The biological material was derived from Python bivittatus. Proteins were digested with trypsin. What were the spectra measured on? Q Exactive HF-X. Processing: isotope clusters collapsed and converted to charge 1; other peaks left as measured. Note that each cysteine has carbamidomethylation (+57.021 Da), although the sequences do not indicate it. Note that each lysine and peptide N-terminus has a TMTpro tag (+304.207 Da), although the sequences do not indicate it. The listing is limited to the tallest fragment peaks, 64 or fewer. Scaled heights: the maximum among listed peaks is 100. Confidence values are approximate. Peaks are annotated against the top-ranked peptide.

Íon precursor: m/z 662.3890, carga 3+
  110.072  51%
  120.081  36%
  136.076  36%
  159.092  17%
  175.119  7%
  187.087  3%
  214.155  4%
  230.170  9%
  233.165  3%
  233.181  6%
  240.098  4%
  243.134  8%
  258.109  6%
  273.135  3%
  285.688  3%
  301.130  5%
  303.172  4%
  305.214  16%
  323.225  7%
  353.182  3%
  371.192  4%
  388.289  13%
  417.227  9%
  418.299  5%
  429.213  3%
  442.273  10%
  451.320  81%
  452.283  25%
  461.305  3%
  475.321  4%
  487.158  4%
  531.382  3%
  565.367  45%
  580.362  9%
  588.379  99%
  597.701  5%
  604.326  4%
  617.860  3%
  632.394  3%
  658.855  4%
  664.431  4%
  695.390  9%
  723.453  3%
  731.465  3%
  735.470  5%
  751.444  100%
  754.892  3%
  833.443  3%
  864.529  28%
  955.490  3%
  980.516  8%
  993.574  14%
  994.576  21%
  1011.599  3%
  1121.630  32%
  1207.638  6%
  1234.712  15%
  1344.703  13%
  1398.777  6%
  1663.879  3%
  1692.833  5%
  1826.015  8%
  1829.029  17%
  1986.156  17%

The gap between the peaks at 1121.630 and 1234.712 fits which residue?
A gap of 113.082 fits leucine or isoleucine (L/I), residue mass 113.084.

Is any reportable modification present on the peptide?
No, none.

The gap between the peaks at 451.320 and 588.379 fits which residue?
Gap: 137.059 | Match: histidine (H) | Residue mass: 137.059

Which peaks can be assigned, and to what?
451.320 y1+; 588.379 y2+; 617.860 y7++; 452.283 b1+; 565.367 b2+; 751.444 b3+; 864.529 b4+; 993.574 b5+; 1121.630 b6+; 1234.712 b7+; 723.453 a3+; 240.098 int EQ-H2O; 243.134 int LE; 258.109 int EQ; 273.135 int YH-CO; 301.130 int YH; 353.182 int LEQ-H2O; 371.192 int LEQ; 429.213 int WLE; 110.072 imm(H); 120.081 imm(F); 136.076 imm(Y); 159.092 imm(W); 305.214 cleaved tag

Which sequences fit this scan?
FIWLEQLYHK - secure